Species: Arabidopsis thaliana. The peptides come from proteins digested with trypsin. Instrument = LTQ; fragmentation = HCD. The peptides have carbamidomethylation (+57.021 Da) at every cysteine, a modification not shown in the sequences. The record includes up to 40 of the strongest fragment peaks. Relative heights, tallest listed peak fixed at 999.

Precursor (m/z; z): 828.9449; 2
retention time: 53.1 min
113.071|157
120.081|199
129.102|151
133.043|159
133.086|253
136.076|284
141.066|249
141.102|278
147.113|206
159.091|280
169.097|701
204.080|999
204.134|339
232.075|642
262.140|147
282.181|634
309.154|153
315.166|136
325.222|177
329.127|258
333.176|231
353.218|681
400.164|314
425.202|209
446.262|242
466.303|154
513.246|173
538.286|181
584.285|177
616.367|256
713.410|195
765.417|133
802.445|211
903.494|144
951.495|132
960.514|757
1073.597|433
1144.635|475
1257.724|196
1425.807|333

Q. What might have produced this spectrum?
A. CAPALALGTWGLLEGK - 99%

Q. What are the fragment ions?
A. 147.113 = y1 +K, 204.134 = y2 +G, 333.176 = y3 +E, 446.262 = y4 +L, 616.367 = y6 +GL, 802.445 = y7 +W, 903.494 = y8 +T, 960.514 = y9 +G, 1073.597 = y10 +L, 1144.635 = y11 +A, 1257.724 = y12 +L, 1425.807 = y14 +PA, 713.410 = y14^2+, 232.075 = b2 +CA, 329.127 = b3 +P, 400.164 = b4 +A, 513.246 = b5 +L, 584.285 = b6 +A, 129.102 = y1-18, 315.166 = y3-18, 133.043 = a1, 204.080 = a2, 141.102 = internal AP-28, 169.097 = internal AP, 282.181 = internal PAL, 353.218 = internal APAL, 466.303 = internal PALAL, 159.091 = W immonium

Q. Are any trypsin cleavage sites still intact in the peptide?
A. No missed sites.

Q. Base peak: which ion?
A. The peak at m/z 204.080 is a2: the first 2 residues (CA), charge 1+, minus CO.

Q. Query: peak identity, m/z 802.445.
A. m/z 802.445 is y7: the last 7 residues (WGLLEGK), charge 1+.